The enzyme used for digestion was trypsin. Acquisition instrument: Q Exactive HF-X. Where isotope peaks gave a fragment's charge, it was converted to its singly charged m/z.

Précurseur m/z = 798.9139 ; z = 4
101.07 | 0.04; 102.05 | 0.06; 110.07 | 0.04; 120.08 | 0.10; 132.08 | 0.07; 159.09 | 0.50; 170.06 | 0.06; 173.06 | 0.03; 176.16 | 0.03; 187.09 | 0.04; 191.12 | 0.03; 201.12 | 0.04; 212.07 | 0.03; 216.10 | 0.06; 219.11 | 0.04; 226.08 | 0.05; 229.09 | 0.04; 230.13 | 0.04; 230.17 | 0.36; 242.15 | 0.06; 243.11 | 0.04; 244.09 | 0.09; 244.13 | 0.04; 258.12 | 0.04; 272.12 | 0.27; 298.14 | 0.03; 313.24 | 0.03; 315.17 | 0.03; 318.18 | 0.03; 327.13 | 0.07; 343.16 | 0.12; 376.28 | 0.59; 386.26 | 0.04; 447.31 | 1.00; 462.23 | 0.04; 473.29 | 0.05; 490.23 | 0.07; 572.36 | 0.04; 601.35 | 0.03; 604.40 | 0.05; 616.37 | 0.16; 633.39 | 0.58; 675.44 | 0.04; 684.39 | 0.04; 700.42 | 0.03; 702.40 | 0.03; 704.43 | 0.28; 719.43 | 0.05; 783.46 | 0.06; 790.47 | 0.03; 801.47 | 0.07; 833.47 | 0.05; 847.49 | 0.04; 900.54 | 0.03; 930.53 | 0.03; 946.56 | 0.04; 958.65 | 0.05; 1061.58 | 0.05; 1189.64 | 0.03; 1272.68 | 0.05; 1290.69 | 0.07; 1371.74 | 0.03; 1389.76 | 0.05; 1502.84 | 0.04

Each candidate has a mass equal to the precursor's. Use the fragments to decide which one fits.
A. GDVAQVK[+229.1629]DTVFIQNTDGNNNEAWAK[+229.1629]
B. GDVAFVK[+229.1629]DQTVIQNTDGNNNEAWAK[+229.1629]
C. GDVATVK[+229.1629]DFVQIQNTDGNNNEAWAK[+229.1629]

B
The counts of b and y ions that match are 10 for A, 15 for B and 11 for C.

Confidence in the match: confident
Explained peaks:
y1	376.28
y2	447.31
y3	633.39
y4	704.43
y5	833.47
b2	173.06
b3	272.12
b4	343.16
b5	490.23
b7	946.56
b8	1061.58
b9	1189.64
b10	1290.69
b11	1389.76
b12	1502.84
y3-NH3	616.37
b10-H2O	1272.68
b11-H2O	1371.74
a3	244.13
a4	315.17
a5	462.23
internal-AF-CO	191.12
internal-TV	201.12
internal-NT	216.10
internal-AF	219.11
internal-NN	229.09
internal-AW-CO	230.13
internal-IQ	242.15
internal-QN	243.11
internal-DQ	244.09
internal-AW	258.12
internal-VAF	318.18
internal-K[+229.1629]D	473.29
internal-VK[+229.1629]D	572.36
internal-K[+229.1629]DQ	601.35
internal-FVK[+229.1629]	604.40
internal-AFVK[+229.1629]	675.44
internal-VK[+229.1629]DQ	700.42
internal-K[+229.1629]DQT	702.40
internal-FVK[+229.1629]D	719.43
imm Q	101.07
imm E	102.05
imm F	120.08
imm W	159.09
intact tag	230.17